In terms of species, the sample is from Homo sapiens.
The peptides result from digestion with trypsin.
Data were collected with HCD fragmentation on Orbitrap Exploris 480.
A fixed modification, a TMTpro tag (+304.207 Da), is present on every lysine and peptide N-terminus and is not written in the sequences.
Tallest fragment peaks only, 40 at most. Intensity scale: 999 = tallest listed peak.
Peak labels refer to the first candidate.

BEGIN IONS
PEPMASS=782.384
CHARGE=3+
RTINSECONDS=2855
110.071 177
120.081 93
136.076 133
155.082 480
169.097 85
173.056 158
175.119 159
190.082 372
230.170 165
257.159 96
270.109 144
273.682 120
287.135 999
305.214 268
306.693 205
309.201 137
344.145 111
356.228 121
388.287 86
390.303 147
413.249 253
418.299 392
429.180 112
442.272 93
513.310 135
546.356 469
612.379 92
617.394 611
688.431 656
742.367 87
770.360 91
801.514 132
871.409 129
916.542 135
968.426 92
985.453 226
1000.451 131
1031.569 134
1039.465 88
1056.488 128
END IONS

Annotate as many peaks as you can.
287.135 y3+, 688.431 b4+, 617.394 b3+, 155.082 int PG, 546.356 b2+, 418.299 b1+, 190.082 y2+, 305.214 whole tag, 985.453 y10+, 173.056 y2-NH3+, 390.303 a1+, 270.109 y3-NH3+, 916.542 b6+, 1031.569 b7+, 801.514 b5+, 871.409 y8+, 1056.488 y11+, 429.180 int PAME, 344.145 int LDD, 968.426 y10-NH3+, 1039.465 y11-NH3+, 169.097 int PA

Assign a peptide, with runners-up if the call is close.
LQAALDDEEAGGRPAMEPGN (0.99)

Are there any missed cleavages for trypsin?
Missed cleavages: none.

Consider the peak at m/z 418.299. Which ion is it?
m/z 418.299 is labelled b1+, which refers to the first residue (L), charge 1+.

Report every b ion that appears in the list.
b1, b2, b3, b4, b5, b6 and b7.